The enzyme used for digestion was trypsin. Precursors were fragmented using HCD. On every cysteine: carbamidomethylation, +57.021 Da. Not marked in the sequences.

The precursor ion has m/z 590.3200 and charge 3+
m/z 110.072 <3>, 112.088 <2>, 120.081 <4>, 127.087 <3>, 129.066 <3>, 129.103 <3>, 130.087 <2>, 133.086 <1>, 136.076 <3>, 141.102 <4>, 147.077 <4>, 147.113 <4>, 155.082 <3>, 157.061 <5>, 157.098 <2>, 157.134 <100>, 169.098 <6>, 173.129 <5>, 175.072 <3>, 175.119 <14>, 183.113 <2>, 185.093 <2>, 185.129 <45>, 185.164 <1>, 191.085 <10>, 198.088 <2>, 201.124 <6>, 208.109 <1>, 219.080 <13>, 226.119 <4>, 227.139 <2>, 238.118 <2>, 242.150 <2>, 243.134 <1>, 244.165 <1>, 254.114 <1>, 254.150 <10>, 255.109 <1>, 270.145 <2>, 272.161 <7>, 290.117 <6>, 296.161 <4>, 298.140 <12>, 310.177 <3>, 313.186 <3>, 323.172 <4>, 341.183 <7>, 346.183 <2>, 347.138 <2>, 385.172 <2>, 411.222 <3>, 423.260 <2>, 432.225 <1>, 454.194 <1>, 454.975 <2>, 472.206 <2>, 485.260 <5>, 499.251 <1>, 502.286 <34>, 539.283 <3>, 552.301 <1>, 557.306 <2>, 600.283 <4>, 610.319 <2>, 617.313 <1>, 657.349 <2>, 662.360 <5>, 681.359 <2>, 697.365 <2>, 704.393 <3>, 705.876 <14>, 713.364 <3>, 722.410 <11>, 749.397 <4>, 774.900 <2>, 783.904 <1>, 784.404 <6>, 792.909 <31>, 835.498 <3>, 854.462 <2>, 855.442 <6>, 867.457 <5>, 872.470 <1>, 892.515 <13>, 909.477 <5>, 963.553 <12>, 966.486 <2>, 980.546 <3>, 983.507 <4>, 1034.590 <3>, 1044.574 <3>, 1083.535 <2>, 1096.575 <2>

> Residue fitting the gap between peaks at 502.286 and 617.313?
A residue mass of 115.027, that of aspartate (D), matches the observed gap of 115.027.

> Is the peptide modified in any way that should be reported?
Modifications to report: none.

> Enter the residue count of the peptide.
A total of 17 residues.

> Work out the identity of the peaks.
175.119 (y1) | 502.286 (y4) | 617.313 (y5) | 872.470 (y8) | 557.306 (y10(2+)) | 657.349 (y12(2+)) | 705.876 (y13(2+)) | 749.397 (y14(2+)) | 792.909 (y15(2+)) | 185.129 (b2) | 272.161 (b3) | 485.260 (y4-NH3) | 243.134 (y4-NH3(2+)) | 600.283 (y5-NH3) | 713.364 (y6-NH3) | 784.404 (y7-NH3) | 854.462 (y8-H2O) | 855.442 (y8-NH3) | 983.507 (y9-NH3) | 697.365 (y13-NH3(2+)) | 783.904 (y15-H2O(2+)) | 254.150 (b3-H2O) | 341.183 (b4-H2O) | 157.134 (a2) | 244.165 (a3) | 141.102 (internal-PA-CO) | 147.077 (internal-SS-CO) | 157.061 (internal-SS-H2O) | 157.098 (internal-SP-CO) | 169.098 (internal-PA) | 173.129 (internal-LS-CO) | 175.072 (internal-SS) | 183.113 (internal-LS-H2O) | 185.093 (internal-SP) | 201.124 (internal-LS) | 242.150 (internal-LQ) | 298.140 (internal-PAE) | 313.186 (internal-LQA) | 385.172 (internal-SPAE) | 411.222 (internal-PAEL) | 539.283 (internal-PAELQ) | 610.319 (internal-PAELQA) | 112.088 (R-NH3 immonium)

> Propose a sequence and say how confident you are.
#1 ALSSPAELQAAIDGNRR 90%

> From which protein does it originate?
AT-rich interactive domain-containing protein 3B (ARID3B, Q8IVW6), residues 308 to 324.